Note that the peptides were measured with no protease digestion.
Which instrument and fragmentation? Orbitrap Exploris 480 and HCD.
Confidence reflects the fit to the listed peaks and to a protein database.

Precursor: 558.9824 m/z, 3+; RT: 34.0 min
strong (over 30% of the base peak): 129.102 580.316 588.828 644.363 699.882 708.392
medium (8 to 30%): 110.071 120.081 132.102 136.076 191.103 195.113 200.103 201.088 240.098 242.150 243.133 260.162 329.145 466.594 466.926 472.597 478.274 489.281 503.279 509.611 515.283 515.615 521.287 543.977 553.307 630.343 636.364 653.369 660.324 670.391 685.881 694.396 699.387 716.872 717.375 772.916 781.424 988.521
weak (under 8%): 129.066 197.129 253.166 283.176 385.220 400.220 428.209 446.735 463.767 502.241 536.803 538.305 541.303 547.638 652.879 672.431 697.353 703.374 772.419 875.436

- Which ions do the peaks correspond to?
  132.102 -> y_1 | 136.076 -> imm. Y | 242.150 -> y_2-H2O | 243.133 -> y_2-NH3 | 253.166 -> b_2-NH3 | 260.162 -> y_2 | 283.176 -> int PGK | 385.220 -> b_3 | 446.735 -> b_7^2 | 503.279 -> b_8^2 | 521.287 -> y_13^3 | 553.307 -> prec-NH3^3 | 580.316 -> b_10^2 | 644.363 -> b_11^2 | 653.369 -> y_6-NH3 | 670.391 -> y_6 | 699.387 -> b_12-H2O^2 | 699.882 -> b_12-NH3^2 | 703.374 -> y_12^2 | 708.392 -> b_12^2 | 772.419 -> b_13^2 | 772.916 -> y_13-NH3^2 | 781.424 -> y_13^2 | 875.436 -> b_7-NH3 | 988.521 -> b_8-NH3

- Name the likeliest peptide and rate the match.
  LRDYSRTIPGKQQL, 99%